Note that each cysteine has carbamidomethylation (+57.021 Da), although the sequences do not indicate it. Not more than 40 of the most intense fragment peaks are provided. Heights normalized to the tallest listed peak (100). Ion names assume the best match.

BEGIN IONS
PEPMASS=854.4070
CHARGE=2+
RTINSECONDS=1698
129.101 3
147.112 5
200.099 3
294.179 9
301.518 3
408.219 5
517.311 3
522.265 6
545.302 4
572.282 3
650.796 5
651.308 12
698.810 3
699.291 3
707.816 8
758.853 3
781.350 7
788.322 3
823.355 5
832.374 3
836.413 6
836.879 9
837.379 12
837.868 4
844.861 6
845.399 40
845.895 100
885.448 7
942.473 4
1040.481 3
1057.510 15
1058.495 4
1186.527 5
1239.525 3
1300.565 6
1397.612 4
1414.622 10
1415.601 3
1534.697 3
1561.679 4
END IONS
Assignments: y1 147.11, y2 294.18, y3 408.22, y4 522.27, y5 651.31, y7 823.36, y10 1239.53, b2 200.10, b7 885.45, b8 942.47, b9 1057.51, b10 1186.53, b11 1300.57, b11++ 650.80, b12 1414.62, b12++ 707.82, b13 1561.68, b13++ 781.35, y1-H2O 129.10, b9-NH3 1040.48, b12-NH3 1397.61, b12-H2O++ 698.81, b12-NH3++ 699.29, precursor-H2O++ 845.40, precursor-NH3++ 845.90
Proposed peptide: QAIRETWGDENNFK (very high, 99%)
Theoretical neutral mass: 1706.8012 Da | Order taken from the database: Q1-A2, I3-R4, E5-W7

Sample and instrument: Conditions of this sample: run type: standard. For these spectra the fragmentation method was HCD. The peptides are synthetic standards.